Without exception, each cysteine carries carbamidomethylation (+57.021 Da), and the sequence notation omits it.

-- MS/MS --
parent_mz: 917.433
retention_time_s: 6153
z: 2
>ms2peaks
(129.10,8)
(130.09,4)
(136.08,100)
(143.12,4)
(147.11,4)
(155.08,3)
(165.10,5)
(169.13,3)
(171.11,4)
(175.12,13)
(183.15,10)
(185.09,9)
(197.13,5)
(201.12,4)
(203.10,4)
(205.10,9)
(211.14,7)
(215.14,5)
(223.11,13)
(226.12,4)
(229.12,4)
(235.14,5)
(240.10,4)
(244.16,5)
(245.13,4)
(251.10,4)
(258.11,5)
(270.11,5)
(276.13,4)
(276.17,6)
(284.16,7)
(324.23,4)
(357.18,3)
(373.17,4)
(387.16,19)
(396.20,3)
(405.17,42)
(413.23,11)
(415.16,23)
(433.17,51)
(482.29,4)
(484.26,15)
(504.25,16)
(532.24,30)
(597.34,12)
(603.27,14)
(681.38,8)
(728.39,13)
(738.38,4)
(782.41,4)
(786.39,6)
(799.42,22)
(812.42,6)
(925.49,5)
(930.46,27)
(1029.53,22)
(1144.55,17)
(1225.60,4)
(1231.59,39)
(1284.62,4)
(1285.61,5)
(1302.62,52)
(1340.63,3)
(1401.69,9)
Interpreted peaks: 136.08: imm Y, 1302.62: y12, 433.17: b4, 405.17: a4, 1231.59: y11, 532.24: b5, 930.46: y8, 415.16: b4-H2O, 1029.53: y9, 799.42: y7, 1144.55: y10, 504.25: a5, 484.26: y4, 603.27: b6, 223.11: int(SY-CO), 728.39: y6, 175.12: y1, 597.34: y5, 413.23: y3, 1401.69: y13, 276.17: y2, 1285.61: y12-H2O M+1, 270.11: b3, 251.10: int(SY), 1284.62: y12-H2O, 171.11: int(VA), 143.12: int(VA-CO), 245.13: int(ML), 396.20: y3-NH3, 155.08: a2
Best match: [Gln->pyro-Glu]-QASYVASDVMAMLAHTR
Confidence: 0.99
Molecular formula: C78H124N22O25S2
Intensity explained: 75%
Bond coverage: 14 of 16
From protein: Glutamine--fructose-6-phosphate aminotransferase [isomerizing] (glmS, A0A0K2GGT3)
Species: Nitrospira moscoviensis
Neutral mass: 1832.851 Da
Likely also present: TTVEQIMSAPILTIEENKTLLDANDLMAQAHVR (4+, m/z 917.23): 203.10: b2, 681.38: y6, 812.42: y7, 925.49: y8, 1225.60: y11, 1340.63: y12

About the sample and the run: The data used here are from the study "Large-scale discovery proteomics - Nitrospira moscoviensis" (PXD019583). The sample originates from Nitrospira moscoviensis. Experimental condition: run type: fraction series; strain: M-1; genome: NZ_CP011801.1; material: cells; medium: NOB mineral salts medium with nitrite; setting: membrane bioreactor, steady state; extract: soluble protein fraction, high pH reversed-phase fractionated; fraction: high pH fraction 6. Peptides were produced with trypsin as the protease. The experiment used Q Exactive as its mass spectrometer.